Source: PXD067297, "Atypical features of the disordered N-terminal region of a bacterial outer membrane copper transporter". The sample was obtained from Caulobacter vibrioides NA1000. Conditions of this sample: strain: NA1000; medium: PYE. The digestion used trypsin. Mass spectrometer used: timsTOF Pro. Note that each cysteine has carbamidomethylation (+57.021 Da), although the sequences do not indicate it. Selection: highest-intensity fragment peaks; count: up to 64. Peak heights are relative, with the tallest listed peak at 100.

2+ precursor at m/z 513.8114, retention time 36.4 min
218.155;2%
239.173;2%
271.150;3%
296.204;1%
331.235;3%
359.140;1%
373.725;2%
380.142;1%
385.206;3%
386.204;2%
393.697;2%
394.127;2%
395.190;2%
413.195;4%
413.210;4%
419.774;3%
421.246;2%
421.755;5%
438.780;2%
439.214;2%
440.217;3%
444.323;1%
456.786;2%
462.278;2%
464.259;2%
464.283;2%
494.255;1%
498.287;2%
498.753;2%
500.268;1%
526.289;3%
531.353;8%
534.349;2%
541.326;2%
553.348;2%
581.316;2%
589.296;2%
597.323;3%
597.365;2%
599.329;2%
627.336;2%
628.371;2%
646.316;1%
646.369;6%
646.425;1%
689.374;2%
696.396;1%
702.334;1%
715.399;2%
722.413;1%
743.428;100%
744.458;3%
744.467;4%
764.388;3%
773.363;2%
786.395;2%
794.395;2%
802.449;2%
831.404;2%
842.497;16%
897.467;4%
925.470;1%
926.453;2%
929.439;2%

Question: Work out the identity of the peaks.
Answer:
y(3): 331.235
y(4): 444.323
y(5): 531.353
y(6): 646.369
y(7): 743.428
y(8): 842.497
y(8)^2: 421.755
b(7): 696.396
y(6)-H2O: 628.371
int(PDSLI): 526.289
int(PDSLIA): 597.323

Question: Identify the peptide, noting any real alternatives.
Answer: ALVPDSLIAK (99%)

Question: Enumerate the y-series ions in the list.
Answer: y3, y4, y5, y6, y7 and y8.